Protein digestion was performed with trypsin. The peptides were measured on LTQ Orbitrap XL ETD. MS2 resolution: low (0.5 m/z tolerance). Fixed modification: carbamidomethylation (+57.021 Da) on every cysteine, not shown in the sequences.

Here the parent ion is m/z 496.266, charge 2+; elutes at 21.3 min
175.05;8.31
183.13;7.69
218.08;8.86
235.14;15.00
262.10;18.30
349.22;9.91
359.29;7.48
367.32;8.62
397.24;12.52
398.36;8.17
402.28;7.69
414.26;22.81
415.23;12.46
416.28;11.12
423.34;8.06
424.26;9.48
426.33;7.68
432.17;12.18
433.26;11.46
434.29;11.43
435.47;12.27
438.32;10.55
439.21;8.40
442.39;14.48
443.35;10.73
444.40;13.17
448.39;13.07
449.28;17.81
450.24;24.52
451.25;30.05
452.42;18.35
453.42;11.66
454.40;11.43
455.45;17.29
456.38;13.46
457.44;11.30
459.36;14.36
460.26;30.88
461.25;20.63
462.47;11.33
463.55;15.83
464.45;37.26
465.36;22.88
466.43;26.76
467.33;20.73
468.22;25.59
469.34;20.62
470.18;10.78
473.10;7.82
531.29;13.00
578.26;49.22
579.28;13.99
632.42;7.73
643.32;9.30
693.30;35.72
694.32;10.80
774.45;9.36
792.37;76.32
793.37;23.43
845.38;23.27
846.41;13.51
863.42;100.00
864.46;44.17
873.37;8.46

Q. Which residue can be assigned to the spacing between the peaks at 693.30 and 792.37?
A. Between the peaks lies a gap of 99.07, matching valine (V), for which the residue mass is 99.07.

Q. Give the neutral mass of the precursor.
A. In daltons, 990.517, from (m/z − 1.00728) × 2.

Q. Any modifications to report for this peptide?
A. No modification to report.

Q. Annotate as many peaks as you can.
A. y8 = 863.42, y7 = 792.37, y5 = 578.26, y8 iso1 = 864.46, y6 = 693.30, y7 iso1 = 793.37, b8 = 845.38, b4 = 414.26, y5 iso1 = 579.28, b4-NH3 = 397.24, y8^2+ = 432.17, y6 iso1 = 694.32, y3 = 349.22, b7 = 774.45, b6 = 643.32, y2 = 218.08, b2-NH3 = 183.13

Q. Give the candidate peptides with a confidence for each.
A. KAVDTQMAK
Probability correct: 0.99

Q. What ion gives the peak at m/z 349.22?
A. m/z 349.22 is assigned as y3, that is, the last 3 residues (MAK), charge 1+.

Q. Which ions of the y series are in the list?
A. y2, y3, y5, y6, y7 and y8.